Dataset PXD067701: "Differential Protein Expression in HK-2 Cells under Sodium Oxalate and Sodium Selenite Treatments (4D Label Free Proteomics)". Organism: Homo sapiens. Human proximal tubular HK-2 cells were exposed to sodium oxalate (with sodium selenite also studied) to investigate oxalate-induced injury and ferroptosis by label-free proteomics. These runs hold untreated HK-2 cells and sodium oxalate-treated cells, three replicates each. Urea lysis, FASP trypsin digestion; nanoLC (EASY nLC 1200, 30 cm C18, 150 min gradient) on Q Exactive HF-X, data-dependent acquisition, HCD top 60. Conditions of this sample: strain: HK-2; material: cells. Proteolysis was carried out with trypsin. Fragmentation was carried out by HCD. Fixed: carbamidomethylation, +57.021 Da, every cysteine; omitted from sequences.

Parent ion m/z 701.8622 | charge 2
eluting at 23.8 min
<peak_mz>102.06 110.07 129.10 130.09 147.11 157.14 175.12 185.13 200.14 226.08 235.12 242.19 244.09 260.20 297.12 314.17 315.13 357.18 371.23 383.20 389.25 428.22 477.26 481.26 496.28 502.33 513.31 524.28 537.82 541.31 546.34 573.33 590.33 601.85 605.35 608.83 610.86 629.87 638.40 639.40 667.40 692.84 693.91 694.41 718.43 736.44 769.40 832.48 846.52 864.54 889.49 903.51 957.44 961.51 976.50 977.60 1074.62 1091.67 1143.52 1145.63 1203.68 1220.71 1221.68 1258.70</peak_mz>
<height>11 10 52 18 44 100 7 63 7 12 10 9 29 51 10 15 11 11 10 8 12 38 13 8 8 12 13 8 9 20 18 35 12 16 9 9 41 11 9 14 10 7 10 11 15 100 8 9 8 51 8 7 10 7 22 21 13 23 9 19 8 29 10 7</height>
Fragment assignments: no ion series assigned
Suggested sequence: unidentified
Observed mass: 1401.710 Da